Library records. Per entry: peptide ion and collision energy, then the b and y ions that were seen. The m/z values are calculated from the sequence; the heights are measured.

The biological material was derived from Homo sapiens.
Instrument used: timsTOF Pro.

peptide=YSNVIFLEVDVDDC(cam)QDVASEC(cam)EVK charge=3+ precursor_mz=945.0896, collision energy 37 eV
<peaks>
246.1812  27 <y2>
365.1456  49 <b3>
375.2238  20 <y3>
464.2140  100 <b4>
535.2545  28 <y4>
577.2980  93 <b5>
582.7637  15 <y10++>
662.7791  54 <y11++>
664.2971  41 <y5>
720.2925  35 <y12++>
724.3665  77 <b6>
751.3291  54 <y6>
777.8060  29 <y13++>
822.3662  72 <y7>
827.3401  35 <y14++>
837.4505  34 <b7>
884.8536  32 <y15++>
921.4346  14 <y8>
934.3879  30 <y16++>
966.4931  20 <b8>
998.9092  60 <y17++>
1036.4615  32 <y9>
1055.4512  16 <y18++>
1065.5615  28 <b9>
1128.9854  36 <y19++>
1164.5201  24 <y10>
1180.5885  43 <b10>
1185.5275  13 <y20++>
1324.5508  29 <y11>
1509.7108  27 <b13>
1554.6046  15 <y13>
</peaks>

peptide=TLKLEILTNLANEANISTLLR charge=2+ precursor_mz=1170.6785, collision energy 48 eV
<peaks>
456.3181  44 <b4>
502.3347  53 <y4>
585.3607  50 <b5>
589.3668  42 <y5>
698.4447  100 <b6>
811.5287  31 <b7>
816.4938  10 <y7>
887.5309  19 <y8>
912.5764  31 <b8>
1016.5735  38 <y9>
1026.6194  28 <b9>
1130.6165  50 <y10>
1139.7035  32 <b10>
1201.6536  21 <y11>
1210.7406  50 <b11>
1314.7375  43 <y12>
1428.7805  10 <y13>
1529.8282  33 <y14>
</peaks>

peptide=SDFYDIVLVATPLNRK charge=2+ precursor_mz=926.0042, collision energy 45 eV
<peaks>
303.2139  64 <y2>
350.1347  48 <b3>
513.1980  29 <b4>
530.3409  9 <y4>
627.3937  54 <y5>
628.2249  29 <b5>
728.4413  57 <y6>
741.3090  52 <b6>
799.4785  100 <y7>
840.3774  10 <b7>
898.5469  48 <y8>
953.4615  28 <b8>
1011.6309  42 <y9>
1052.5299  34 <b9>
1110.6993  39 <y10>
1338.8103  30 <y12>
</peaks>

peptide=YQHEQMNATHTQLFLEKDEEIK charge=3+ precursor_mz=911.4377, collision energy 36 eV
<peaks>
429.1881  54 <b3>
558.2307  100 <b4>
671.2856  12 <b11++>
890.4465  51 <y7>
958.4916  38 <y16++>
1108.0155  27 <b18++>
1237.0581  30 <b20++>
1263.6831  60 <y10>
</peaks>

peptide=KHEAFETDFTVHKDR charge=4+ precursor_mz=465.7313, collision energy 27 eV
<peaks>
266.1612  28 <b2>
278.1535  24 <y4++>
290.1459  44 <y2>
327.6877  49 <y5++>
371.6796  23 <b6++>
378.2116  39 <y6++>
395.2037  23 <b3>
418.2408  45 <y3>
422.2034  27 <b7++>
451.7458  26 <y7++>
466.2408  33 <b4>
509.2592  54 <y8++>
553.2511  44 <b9++>
555.2997  100 <y4>
559.7831  73 <y9++>
613.3093  39 <b5>
624.3044  26 <y10++>
654.3682  93 <y5>
733.3572  21 <y12++>
742.3519  6 <b6>
755.4159  38 <y6>
902.4843  13 <y7>
1017.5112  5 <y8>
1105.4949  25 <b9>
1206.5426  12 <b10>
</peaks>

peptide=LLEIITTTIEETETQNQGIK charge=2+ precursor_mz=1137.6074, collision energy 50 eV
<peaks>
227.1754  32 <b2>
317.2183  50 <y3>
356.2180  43 <b3>
445.2769  40 <y4>
469.3021  73 <b4>
559.3198  29 <y5>
582.3861  100 <b5>
683.4338  36 <b6>
687.3784  31 <y6>
784.4815  17 <b7>
788.4261  30 <y7>
885.5292  17 <b8>
917.4687  29 <y8>
998.6132  19 <b9>
1018.5164  26 <y9>
1127.6558  45 <b10>
1147.5590  30 <y10>
1276.6016  59 <y11>
1389.6857  16 <y12>
1490.7333  16 <y13>
1591.7810  18 <y14>
</peaks>

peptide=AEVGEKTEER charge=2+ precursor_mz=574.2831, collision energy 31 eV
<peaks>
201.0870  100 <b2>
304.1616  98 <y2>
433.2041  69 <y3>
791.3893  36 <y6>
848.4108  73 <y7>
1076.5219  69 <y9>
</peaks>